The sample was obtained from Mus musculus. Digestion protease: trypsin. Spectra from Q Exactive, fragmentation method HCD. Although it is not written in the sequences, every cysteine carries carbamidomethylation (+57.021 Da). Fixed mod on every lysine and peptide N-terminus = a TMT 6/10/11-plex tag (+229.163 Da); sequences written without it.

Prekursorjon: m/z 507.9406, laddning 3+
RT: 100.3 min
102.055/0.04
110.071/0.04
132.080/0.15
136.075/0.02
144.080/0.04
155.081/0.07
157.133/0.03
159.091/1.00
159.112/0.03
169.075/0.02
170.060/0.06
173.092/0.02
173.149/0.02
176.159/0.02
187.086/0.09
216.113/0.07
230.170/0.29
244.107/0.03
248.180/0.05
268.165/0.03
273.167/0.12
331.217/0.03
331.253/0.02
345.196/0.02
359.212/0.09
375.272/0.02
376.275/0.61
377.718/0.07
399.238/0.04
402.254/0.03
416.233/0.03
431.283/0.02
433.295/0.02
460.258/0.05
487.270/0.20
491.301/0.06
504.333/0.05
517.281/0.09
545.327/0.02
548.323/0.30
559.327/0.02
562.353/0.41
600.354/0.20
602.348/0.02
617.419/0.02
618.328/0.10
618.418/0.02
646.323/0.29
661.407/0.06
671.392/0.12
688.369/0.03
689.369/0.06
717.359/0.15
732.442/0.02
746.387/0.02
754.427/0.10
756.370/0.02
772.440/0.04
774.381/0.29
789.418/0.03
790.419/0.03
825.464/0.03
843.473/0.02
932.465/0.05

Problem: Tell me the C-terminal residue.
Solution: Lysine (K).

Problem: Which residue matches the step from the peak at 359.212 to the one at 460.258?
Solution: The gap is 101.046, which matches threonine (T), residue mass 101.048.

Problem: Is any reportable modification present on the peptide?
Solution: No, nothing to report.

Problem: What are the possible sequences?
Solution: ETGEAGWWK (prob. 99%)

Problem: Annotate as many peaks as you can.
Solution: 376.275 y1 +K, 562.353 y2 +W, 359.212 b1 +E, 460.258 b2 +T, 517.281 b3 +G, 646.323 b4 +E, 717.359 b5 +A, 774.381 b6 +G, 545.327 y2-NH3, 273.167 y2-NH3++, 756.370 b6-H2O, 331.217 a1, 618.328 a4, 689.369 a5, 746.387 a6, 216.113 int(GW-CO), 244.107 int(GW), 102.055 imm E, 159.091 imm W, 230.170 whole tag